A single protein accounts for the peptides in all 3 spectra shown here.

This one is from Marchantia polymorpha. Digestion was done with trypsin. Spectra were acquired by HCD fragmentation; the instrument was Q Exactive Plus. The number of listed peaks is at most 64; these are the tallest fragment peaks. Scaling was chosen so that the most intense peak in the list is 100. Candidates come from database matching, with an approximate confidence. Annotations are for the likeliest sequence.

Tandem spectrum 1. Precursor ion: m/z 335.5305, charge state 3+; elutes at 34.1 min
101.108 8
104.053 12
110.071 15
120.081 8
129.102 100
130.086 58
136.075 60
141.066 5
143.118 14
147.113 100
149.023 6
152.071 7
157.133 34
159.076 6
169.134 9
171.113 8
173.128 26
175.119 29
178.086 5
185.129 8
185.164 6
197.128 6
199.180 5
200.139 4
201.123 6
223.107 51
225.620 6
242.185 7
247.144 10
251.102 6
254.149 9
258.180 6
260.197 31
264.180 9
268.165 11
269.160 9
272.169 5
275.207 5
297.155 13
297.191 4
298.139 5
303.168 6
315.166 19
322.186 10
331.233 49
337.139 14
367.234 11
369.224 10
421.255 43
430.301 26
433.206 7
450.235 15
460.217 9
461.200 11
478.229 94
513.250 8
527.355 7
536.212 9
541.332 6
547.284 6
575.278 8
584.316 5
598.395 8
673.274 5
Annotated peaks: 147.113 y1 +K; 260.197 y2 +I; 331.233 y3 +A; 430.301 y4 +V; 527.355 y5 +P; 264.180 y5++; 200.139 b2 +KA; 315.166 b3 +D; 478.229 b4 +Y; 575.278 b5 +P; 129.102 y1-H2O; 130.086 y1-NH3; 242.185 y2-H2O; 297.155 b3-H2O; 298.139 b3-NH3; 460.217 b4-H2O; 461.200 b4-NH3; 101.108 a1; 450.235 a4; 547.284 a5; 143.118 int VA-CO; 157.133 int AI-CO; 169.134 int PV-CO; 171.113 int VA; 185.129 int AI; 197.128 int PV; 268.165 int PVA; 136.075 Imm-Y
Call: KADYPVAIK 99%

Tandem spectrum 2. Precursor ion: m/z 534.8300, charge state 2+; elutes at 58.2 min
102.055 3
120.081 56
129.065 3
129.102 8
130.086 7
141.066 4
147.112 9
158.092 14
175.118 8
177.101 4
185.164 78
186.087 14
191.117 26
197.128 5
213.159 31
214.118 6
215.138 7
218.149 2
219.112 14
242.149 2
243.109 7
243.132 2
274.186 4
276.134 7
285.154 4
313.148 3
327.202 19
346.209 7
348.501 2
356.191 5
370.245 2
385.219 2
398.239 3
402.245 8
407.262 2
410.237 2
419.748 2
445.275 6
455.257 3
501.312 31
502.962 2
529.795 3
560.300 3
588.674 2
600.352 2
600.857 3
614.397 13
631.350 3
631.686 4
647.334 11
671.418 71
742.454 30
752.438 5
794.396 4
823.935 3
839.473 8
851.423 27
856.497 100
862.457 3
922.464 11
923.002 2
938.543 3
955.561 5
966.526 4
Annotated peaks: 175.118 y1 +R; 274.186 y2 +V; 402.245 y3 +Q; 501.312 y4 +V; 614.397 y5 +I; 671.418 y6 +G; 742.454 y7 +A; 856.497 y8 +N; 955.561 y9 +V; 213.159 b2 +LV; 327.202 b3 +N; 398.239 b4 +A; 455.257 b5 +G; 158.092 y1-NH3; 385.219 y3-NH3; 839.473 y8-NH3; 938.543 y9-NH3; 185.164 a2; 370.245 a4; 129.065 int AG; 186.087 int NA; 214.118 int VN; 242.149 int AGI; 243.109 int NAG; 285.154 int VNA; 356.191 int NAGI
Call: LVNAGIVQVR 99%

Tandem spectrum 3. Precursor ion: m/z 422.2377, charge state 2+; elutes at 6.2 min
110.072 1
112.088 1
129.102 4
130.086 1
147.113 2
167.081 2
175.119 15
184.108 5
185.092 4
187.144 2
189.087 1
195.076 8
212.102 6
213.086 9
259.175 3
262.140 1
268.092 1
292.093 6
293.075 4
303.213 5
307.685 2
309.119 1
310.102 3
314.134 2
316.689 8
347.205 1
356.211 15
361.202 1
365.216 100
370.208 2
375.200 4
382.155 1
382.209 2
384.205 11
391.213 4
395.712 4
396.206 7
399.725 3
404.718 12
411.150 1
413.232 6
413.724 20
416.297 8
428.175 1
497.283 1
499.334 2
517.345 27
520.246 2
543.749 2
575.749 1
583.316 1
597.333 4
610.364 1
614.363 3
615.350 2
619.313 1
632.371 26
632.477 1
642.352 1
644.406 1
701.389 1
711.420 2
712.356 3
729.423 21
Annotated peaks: 175.119 y1 +R; 303.213 y2 +K; 416.297 y3 +L; 517.345 y4 +T; 259.175 y4++; 632.371 y5 +D; 316.689 y5++; 729.423 y6 +P; 365.216 y6++; 212.102 b2 +NP; 428.175 b4 +DT; 499.334 y4-H2O; 614.363 y5-H2O; 615.350 y5-NH3; 307.685 y5-H2O++; 711.420 y6-H2O; 356.211 y6-H2O++; 195.076 b2-NH3; 309.119 b3-H2O; 310.102 b3-NH3; 411.150 b4-NH3; 184.108 a2; 413.232 prec-H2O++; 413.724 prec-NH3++; 185.092 int PD-CO; 213.086 int PD; 314.134 int PDT; 112.088 Imm-R-NH3
Call: NPDTLKR 99%

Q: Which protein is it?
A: STI1 domain-containing protein (AXG93_2953s1090, A0A176WLB3).

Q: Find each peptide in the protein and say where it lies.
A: NPDTLKR (510-516), KADYPVAIK (551-559), LVNAGIVQVR (726-735).

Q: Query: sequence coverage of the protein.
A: The peptides cover 26 of the 735 residues, i.e. 4%.